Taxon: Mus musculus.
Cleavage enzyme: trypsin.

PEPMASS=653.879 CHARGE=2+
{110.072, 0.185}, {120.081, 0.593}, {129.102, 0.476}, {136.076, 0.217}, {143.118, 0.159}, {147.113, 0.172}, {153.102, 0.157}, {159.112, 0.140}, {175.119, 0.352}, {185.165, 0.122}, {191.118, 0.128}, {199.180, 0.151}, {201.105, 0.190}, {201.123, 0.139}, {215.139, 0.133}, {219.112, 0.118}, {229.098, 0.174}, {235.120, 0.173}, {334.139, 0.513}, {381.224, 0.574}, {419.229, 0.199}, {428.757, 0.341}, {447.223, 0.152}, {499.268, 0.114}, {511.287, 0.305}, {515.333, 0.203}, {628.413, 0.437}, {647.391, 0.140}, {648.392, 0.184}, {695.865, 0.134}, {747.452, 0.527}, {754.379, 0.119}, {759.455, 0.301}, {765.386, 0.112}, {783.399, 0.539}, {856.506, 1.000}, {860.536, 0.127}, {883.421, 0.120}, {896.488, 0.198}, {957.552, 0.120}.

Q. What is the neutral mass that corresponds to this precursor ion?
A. 1305.743 Da, i.e. (m/z − 1.00728) × 2.

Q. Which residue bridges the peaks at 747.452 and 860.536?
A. It works out to 113.084, which fits leucine or isoleucine (L/I) (residue mass 113.084).

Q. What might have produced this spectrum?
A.
* FADILPLGVPHK - 99%

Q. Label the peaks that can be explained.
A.
mz,ion
110.07,immonium H
120.08,immonium F
129.10,y_1-18
147.11,y_1
191.12,a_2
201.11,b_2-18
219.11,b_2
334.14,b_3
381.22,y_3
419.23,a_4
447.22,b_4
747.45,y_7
860.54,y_8

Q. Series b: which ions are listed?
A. b2, b3 and b4.

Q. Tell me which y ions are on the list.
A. y1, y3, y7 and y8.

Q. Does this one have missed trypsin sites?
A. No.